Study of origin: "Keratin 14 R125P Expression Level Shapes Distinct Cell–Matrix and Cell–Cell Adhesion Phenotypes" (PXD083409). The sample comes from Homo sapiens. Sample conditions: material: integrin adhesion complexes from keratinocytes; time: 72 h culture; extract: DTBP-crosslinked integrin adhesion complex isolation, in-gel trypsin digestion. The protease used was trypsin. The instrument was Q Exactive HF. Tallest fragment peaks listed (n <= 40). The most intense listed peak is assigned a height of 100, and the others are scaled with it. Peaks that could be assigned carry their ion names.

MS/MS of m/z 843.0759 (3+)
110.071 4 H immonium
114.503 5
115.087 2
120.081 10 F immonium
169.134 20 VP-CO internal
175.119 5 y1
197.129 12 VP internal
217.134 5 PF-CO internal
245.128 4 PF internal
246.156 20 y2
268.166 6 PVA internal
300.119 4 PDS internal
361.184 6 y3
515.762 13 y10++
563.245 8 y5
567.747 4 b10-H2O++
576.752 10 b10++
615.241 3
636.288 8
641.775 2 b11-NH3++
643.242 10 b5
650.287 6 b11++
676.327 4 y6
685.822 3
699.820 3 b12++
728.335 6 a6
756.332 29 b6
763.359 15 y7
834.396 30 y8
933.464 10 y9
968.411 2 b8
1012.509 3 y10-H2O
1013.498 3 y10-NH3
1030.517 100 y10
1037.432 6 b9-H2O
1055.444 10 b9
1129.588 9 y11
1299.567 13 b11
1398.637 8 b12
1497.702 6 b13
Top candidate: FNDEHIPDSPFVVPVASLSDDAR
P(correct): 0.99
Modifications: none; Monoisotopic mass: 2526.2027 Da; Mass error: +1.3 ppm; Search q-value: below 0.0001; Source protein: Filamin-C (FLNC, Q14315); Residues: 2387-2409; Taxon: Homo sapiens; Precursor neutral mass: 2526.206 Da; Stretches of unproven order: F1-H5, P7-D8, S19-D20